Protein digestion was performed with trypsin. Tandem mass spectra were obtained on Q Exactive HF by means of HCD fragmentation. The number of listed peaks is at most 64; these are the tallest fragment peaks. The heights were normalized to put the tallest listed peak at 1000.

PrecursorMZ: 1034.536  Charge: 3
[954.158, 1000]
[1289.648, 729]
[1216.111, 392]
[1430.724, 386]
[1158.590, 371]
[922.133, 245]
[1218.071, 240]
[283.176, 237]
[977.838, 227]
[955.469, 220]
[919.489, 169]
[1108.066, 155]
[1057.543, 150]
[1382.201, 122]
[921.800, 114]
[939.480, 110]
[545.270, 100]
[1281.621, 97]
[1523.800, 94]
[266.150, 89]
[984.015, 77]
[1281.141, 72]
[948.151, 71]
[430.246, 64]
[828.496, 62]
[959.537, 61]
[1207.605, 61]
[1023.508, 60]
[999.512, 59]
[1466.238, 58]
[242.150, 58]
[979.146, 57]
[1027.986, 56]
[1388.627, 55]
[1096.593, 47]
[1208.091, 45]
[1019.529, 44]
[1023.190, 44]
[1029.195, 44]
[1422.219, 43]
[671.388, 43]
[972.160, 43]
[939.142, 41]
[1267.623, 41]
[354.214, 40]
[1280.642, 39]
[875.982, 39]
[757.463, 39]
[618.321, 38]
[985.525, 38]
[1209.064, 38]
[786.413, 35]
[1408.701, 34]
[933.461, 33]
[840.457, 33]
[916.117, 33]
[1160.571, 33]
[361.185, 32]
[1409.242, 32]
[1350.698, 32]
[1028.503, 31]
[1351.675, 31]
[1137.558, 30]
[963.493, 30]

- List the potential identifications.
  1. GLAPK(cam)FDTTFESARPTQTHMALVQLER, probability 0.90

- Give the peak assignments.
  b3 at 242.150 | internal PK(cam) at 283.176 | internal APK(cam) at 354.214 | internal PK(cam)F at 430.246 | internal PK(cam)FD at 545.270 | b6 at 671.388 | y6 at 757.463 | b7 at 786.413 | y7 at 828.496 | y14++ at 840.457 | y15++ at 875.982 | y16++ at 919.489 | y24+++ at 954.158 | y8 at 959.537 | y25+++ at 977.838 | y17++ at 984.015 | y18++ at 1057.543 | y9 at 1096.593 | y19++ at 1108.066 | b20++ at 1137.558 | y20++ at 1158.590 | y21-NH3++ at 1207.605 | y21++ at 1216.111 | y22-H2O++ at 1280.642 | y22-NH3++ at 1281.141 | y22++ at 1289.648 | b12 at 1351.675 | y23++ at 1382.201 | y24-NH3++ at 1422.219 | y24++ at 1430.724 | y25++ at 1466.238 | y13 at 1523.800